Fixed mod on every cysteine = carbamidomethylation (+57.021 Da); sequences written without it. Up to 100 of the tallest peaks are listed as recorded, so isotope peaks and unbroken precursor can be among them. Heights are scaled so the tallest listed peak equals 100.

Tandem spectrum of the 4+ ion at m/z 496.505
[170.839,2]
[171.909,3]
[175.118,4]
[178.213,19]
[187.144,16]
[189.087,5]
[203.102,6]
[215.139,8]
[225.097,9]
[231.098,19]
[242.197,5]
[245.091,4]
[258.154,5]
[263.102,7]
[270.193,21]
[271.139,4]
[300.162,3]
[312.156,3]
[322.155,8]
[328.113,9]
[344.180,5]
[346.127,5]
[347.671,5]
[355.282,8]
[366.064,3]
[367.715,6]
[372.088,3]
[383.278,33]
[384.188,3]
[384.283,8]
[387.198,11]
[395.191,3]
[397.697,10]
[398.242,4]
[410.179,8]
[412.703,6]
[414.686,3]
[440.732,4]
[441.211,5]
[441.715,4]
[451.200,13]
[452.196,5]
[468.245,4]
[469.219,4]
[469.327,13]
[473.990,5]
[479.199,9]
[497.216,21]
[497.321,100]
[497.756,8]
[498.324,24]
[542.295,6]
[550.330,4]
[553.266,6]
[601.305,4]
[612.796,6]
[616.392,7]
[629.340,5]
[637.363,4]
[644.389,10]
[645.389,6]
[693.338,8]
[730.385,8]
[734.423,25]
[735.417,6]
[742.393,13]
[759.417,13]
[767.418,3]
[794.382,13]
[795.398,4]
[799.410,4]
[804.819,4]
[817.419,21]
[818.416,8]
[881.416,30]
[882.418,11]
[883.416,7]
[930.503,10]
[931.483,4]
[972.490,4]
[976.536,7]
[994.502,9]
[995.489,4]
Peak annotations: 175.12 = y1, 322.16 = y2, 451.20 = y3, 693.34 = y4, 794.38 = y5, 397.70 = y5^2, 881.42 = y6, 441.21 = y6^2, 994.50 = y7, 612.80 = y9^2, 270.19 = b2, 383.28 = b3, 644.39 = b5, 759.42 = b6, 258.15 = y2-64, 387.20 = y3-64, 629.34 = y4-64, 730.39 = y5-64, 817.42 = y6-64, 930.50 = y7-64, 553.27 = y8-18^2, 742.39 = b6-17, 972.49 = b8-17, 242.20 = a2, 355.28 = a3, 616.39 = a5, 328.11 = DTE-18 internal, 344.18 = TEL internal, 346.13 = DTE internal, 384.28 = b3 iso1, 441.72 = y6^2 iso1, 645.39 = b5 iso1, 818.42 = y6-64 iso1, 882.42 = y6 iso1, 883.42 = y6 iso2
Potential peptides:
* RLLNFDTELSTK(+114.04)EM(+15.99)R | secure
Theoretical neutral mass: 1981.9891 Da; Matched intensity: 45%; Cleavages seen: 11 of 14; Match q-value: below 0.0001; Organism: Homo sapiens; Precursor neutral mass: 1981.991 Da; Order not shown by the fragments: R1-L2, N4-F5, T7-E8

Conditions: The sample under study is from Homo sapiens. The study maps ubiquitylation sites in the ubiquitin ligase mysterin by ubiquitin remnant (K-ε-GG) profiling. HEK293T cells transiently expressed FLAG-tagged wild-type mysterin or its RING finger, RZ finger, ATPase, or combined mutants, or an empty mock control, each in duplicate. The proteins had been digested by trypsin. The mass spectrometer used was Orbitrap Fusion Lumos, with HCD as the fragmentation method.